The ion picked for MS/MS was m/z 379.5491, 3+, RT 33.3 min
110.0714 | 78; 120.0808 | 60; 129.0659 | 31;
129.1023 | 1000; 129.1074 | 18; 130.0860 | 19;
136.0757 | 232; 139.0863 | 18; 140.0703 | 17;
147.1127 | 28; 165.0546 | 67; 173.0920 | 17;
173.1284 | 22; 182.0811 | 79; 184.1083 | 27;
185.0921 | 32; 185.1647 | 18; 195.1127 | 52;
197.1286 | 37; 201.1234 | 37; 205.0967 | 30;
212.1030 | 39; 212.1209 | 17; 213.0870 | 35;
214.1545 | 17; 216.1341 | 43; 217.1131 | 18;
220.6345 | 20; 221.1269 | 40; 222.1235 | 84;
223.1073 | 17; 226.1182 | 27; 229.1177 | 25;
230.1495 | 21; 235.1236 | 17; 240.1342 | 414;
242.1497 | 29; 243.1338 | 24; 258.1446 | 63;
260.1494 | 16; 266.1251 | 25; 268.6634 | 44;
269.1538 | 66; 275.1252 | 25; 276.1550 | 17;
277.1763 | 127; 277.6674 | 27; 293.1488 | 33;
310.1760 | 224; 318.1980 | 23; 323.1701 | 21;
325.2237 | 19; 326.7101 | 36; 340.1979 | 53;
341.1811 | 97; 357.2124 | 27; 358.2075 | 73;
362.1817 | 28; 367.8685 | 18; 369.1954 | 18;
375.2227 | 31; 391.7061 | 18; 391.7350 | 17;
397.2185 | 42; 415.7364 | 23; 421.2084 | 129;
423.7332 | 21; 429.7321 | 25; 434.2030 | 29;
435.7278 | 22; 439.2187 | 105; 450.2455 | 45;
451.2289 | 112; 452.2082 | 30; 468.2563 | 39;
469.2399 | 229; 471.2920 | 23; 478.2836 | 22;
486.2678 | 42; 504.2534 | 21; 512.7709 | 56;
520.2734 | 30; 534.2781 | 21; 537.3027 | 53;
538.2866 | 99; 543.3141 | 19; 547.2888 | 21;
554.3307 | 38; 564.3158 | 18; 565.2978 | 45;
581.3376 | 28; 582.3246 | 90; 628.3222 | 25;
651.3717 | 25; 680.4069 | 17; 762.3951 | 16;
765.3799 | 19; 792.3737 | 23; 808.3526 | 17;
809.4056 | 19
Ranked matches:
* QTKQIVEKY, probability 0.99
Calculated monoisotopic mass: 1135.6237 Da | Precursor mass error: +1.5 ppm | Intensity explained: 32% | Bond coverage: 6 of 8 | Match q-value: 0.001 | Protein match: Coagulation factor VIII (F8, P00451) | Location: 1302-1310 | Residues whose order the peaks leave open: Q1-K3
Identified fragments: 136.0757 -> imm Y; 182.0811 -> y1; 212.1030 -> b2-H2O; 213.0870 -> b2-NH3; 235.1236 -> b4-NH3++; 293.1488 -> y2-NH3; 310.1760 -> y2; 340.1979 -> b3-H2O; 341.1811 -> b3-NH3; 357.2124 -> VEK internal; 358.2075 -> b3; 421.2084 -> y3-H2O; 439.2187 -> y3; 468.2563 -> b4-H2O; 469.2399 -> b4-NH3; 471.2920 -> TKQI internal; 478.2836 -> b8++; 486.2678 -> b4; 520.2734 -> y4-H2O; 538.2866 -> y4; 581.3376 -> b5-H2O; 582.3246 -> b5-NH3; 651.3717 -> y5; 680.4069 -> b6-H2O

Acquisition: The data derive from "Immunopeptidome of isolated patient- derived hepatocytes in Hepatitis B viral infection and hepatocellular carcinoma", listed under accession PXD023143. organism=Homo sapiens. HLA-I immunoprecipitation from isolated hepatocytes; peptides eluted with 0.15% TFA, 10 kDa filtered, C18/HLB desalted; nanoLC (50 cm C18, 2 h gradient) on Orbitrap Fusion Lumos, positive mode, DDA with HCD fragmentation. The sample: extract: HLA-I bound peptides (immunoprecipitation). Digestion enzyme: none used. Instrument = Orbitrap Fusion Lumos; fragmentation = HCD.